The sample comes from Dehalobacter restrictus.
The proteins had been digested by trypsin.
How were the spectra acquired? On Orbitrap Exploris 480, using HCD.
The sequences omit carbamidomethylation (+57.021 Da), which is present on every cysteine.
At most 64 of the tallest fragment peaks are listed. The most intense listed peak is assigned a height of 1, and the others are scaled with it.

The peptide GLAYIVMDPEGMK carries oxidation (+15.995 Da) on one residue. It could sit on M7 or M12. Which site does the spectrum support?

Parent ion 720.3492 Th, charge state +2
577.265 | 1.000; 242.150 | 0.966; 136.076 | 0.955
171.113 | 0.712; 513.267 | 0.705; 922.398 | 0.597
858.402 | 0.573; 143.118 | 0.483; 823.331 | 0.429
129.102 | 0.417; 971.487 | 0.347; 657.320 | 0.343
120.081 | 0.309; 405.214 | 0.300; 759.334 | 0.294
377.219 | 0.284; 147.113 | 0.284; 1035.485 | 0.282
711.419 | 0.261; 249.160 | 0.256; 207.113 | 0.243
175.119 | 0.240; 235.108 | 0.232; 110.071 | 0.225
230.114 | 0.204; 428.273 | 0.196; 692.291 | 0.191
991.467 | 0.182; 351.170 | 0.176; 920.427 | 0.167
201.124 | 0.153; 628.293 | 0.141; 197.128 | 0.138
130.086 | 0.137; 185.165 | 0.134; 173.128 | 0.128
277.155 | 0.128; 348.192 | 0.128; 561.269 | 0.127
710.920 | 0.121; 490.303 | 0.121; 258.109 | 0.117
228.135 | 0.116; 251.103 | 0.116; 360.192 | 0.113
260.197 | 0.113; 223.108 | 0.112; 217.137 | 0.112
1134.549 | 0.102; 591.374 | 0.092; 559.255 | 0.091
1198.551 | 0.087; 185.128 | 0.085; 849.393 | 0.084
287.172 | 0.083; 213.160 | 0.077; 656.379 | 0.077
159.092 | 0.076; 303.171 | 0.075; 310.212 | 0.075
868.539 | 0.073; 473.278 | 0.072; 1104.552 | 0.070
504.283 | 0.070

There is a fit between y3 at 351.170, y5 at 577.265 and y6 at 692.291 and M12, and none between y3 at 351.170, y5 at 577.265 and y6 at 692.291 and M7. The answer is M12, corresponding to GLAYIVMDPEGM[Oxidation]K.

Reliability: confident
Peaks accounted for: 129.102: y1-H2O, 130.086: y1-NH3, 136.076: imm Y, 143.118: a2, 147.113: y1, 171.113: b2, 185.128: int(LA), 185.165: int(IV-CO), 207.113: int(AY-CO), 213.160: int(IV), 235.108: int(AY), 242.150: b3, 249.160: int(YI-CO), 277.155: int(YI), 287.172: y3-CH4SO, 348.192: int(LAY), 351.170: y3, 377.219: a4, 405.214: b4, 513.267: y5-CH4SO, 559.255: y5-H2O, 577.265: y5, 628.293: y6-CH4SO, 692.291: y6, 759.334: y7-CH4SO, 823.331: y7, 858.402: y8-CH4SO, 922.398: y8, 971.487: y9-CH4SO, 1035.485: y9, 1134.549: y10-CH4SO, 1198.551: y10